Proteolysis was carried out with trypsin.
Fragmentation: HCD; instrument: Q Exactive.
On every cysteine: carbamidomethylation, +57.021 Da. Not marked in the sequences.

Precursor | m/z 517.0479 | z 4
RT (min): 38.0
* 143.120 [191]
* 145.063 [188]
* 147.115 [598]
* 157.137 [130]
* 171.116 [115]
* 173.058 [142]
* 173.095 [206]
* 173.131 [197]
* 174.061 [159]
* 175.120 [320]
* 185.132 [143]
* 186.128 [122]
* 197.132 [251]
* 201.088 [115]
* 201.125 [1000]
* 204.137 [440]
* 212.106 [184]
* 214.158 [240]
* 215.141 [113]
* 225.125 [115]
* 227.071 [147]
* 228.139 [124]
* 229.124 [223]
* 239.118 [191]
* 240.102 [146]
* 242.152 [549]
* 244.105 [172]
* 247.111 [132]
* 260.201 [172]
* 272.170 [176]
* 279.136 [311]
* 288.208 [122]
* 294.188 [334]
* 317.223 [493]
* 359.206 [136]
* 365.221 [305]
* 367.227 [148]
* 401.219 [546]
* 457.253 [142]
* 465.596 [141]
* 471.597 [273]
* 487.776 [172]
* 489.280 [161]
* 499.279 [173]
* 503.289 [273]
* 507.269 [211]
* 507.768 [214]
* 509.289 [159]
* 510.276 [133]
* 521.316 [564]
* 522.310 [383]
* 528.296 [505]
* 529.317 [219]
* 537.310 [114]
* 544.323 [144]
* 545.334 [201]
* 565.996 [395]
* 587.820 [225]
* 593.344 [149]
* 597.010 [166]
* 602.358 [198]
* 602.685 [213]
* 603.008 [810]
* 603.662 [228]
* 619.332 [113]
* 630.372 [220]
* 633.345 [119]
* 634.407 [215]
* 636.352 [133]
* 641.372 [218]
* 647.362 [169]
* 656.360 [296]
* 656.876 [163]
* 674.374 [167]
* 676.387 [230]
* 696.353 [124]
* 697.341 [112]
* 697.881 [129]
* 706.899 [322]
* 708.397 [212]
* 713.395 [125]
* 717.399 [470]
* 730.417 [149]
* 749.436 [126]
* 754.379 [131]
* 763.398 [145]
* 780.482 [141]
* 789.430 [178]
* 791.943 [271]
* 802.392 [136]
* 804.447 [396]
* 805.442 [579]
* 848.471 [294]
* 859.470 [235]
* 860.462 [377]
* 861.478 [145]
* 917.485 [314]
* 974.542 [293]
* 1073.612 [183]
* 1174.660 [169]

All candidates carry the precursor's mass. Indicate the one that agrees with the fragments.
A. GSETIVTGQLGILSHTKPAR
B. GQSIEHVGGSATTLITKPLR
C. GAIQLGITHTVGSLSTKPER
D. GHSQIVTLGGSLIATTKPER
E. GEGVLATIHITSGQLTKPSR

Answer: C, GAIQLGITHTVGSLSTKPER. Matches among the b and y ions: 2 for A, 2 for B, 15 for C, 3 for D and 4 for E.

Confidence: very strong
Assignments:
175.120,y_1
401.219,y_3
529.317,y_4
630.372,y_5
717.399,y_6
359.206,y_6^2
974.542,y_9
487.776,y_9^2
1073.612,y_10
537.310,y_10^2
1174.660,y_11
656.360,y_12^2
471.597,y_13^3
509.289,y_14^3
791.943,y_15^2
528.296,y_15^3
565.996,y_16^3
242.152,b_3
647.362,y_12-18^2
697.881,y_13-18^2
522.310,b_6-18
214.158,a_3